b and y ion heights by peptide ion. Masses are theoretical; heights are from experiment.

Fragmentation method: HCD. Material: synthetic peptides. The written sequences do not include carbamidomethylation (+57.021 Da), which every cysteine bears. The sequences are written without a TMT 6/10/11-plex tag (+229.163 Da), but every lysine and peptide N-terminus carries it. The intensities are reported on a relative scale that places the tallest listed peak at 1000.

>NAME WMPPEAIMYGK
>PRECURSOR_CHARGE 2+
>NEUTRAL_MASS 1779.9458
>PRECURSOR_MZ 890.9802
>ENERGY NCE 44
m/z,I(rel),assignment
376.276,180,y1
416.250,1000,b1
433.297,300,y2
547.290,340,b2
596.361,260,y3
617.839,30,y9^2
644.343,20,b3
727.401,270,y4
840.485,70,y5
870.438,40,b5
911.522,70,y6
941.475,40,b6
1040.565,20,y7
1054.559,30,b7
1137.618,100,y8
1234.670,130,y9
1365.711,20,y10

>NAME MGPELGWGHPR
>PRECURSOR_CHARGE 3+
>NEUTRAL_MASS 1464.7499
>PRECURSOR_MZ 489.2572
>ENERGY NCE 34
m/z,I(rel),assignment
175.119,140,y1
205.119,50,y3^2
233.630,100,y4^2
272.172,480,y2
326.669,90,y5^2
355.180,120,y6^2
361.211,130,b1
409.231,170,y3
418.232,780,b2
466.252,890,y4
644.328,1000,b4
646.326,700,b10^2
652.331,260,y5
709.353,760,y6
757.412,90,b5
814.433,230,b6
822.437,80,y7

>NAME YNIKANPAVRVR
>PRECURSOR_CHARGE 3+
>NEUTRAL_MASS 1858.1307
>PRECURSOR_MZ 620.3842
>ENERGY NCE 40
m/z,I(rel),assignment
175.119,955,y1
274.187,205,y2
349.227,68,y6^2
393.234,409,b1
430.288,68,y3
489.313,443,b4^2
507.276,477,b2
524.831,375,b5^2
581.853,1000,b6^2
630.379,80,b7^2
665.898,443,b8^2
676.938,102,y10^2
697.447,330,y6
715.432,330,b9^2
733.959,239,y11^2
793.483,125,b10^2
811.490,148,y7
882.527,102,y8

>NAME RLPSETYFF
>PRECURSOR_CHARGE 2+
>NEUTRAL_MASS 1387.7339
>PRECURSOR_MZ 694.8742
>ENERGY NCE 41
m/z,I(rel),assignment
166.086,380,y1
313.155,350,y2
342.224,140,b4^2
386.271,490,b1
406.745,1000,b5^2
457.269,710,b6^2
499.355,160,b2
538.801,270,b7^2
612.335,40,b8^2
683.440,80,b4
812.483,660,b5
913.530,540,b6
1076.594,240,b7

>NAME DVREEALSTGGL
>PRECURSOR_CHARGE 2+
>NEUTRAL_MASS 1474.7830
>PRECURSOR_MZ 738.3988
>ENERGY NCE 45
m/z,I(rel),assignment
132.102,700,y1
189.123,470,y2
246.145,120,y3
345.197,1000,b1
347.193,30,y4
444.266,310,b2
465.248,290,b6^2
521.790,120,b7^2
565.306,100,b8^2
600.367,50,b3
615.830,20,b9^2
644.341,30,b10^2
672.852,30,b11^2
729.409,30,b4
858.452,220,b5
929.489,70,b6
1042.573,20,b7
1131.600,130,y11

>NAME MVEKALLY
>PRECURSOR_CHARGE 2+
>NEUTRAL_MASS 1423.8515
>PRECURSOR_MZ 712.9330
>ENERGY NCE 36
m/z,I(rel),assignment
182.081,10,y1
295.165,30,y2
361.211,210,b1
460.279,140,b2
473.793,190,b4^2
509.312,700,b5^2
565.854,1000,b6^2
589.322,180,b3
622.396,470,b7^2
836.544,100,y5
946.580,50,b4
965.587,100,y6
1017.617,40,b5
1064.655,130,y7
1130.701,20,b6

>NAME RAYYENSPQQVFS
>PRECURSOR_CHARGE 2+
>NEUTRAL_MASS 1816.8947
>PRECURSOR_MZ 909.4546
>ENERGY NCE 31
m/z,I(rel),assignment
253.118,100,y2
386.271,20,b1
480.245,20,y4
513.764,20,b6^2
557.280,30,b7^2
605.806,40,b8^2
620.372,20,b3
669.836,210,b9^2
705.357,60,y6
733.865,1000,b10^2
783.399,540,b11^2
856.933,200,b12^2
912.478,40,b5
1026.521,40,b6
1113.553,90,b7
1338.664,50,b9